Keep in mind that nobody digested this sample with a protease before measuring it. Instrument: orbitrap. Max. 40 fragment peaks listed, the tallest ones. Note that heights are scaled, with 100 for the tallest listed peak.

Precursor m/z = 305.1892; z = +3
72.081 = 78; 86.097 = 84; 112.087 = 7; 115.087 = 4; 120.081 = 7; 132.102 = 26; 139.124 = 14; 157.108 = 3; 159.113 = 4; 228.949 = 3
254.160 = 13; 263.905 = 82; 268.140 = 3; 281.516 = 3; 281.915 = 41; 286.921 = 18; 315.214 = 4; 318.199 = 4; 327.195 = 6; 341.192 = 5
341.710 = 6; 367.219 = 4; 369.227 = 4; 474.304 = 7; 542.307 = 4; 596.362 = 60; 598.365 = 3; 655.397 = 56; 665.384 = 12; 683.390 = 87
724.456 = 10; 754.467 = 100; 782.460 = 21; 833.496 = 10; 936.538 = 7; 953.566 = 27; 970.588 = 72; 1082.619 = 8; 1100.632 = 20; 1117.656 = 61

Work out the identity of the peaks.
m/z 132.102: y1
m/z 318.199: y3
m/z 474.304: y4
m/z 254.160: b2
m/z 341.192: b3
m/z 596.362: b5
m/z 683.390: b6
m/z 782.460: b7
m/z 665.384: b6-18
m/z 655.397: a6
m/z 754.467: a7
m/z 72.081: V immonium
m/z 86.097: L/I immonium
m/z 112.087: R-17 immonium

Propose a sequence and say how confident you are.
  RPSVRSVL [fairly confident, 90%]

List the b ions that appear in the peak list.
b2, b3, b5, b6 and b7.

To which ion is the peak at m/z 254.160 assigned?
The annotation at m/z 254.160 is b2, which stands for the first 2 residues (RP), charge 1+.

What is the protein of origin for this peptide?
Zinc finger MIZ domain-containing protein 2 (ZMIZ2, Q8NF64), residues 543 to 550 (not unique: other genes encoding it, 1).

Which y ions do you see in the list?
y1, y3 and y4.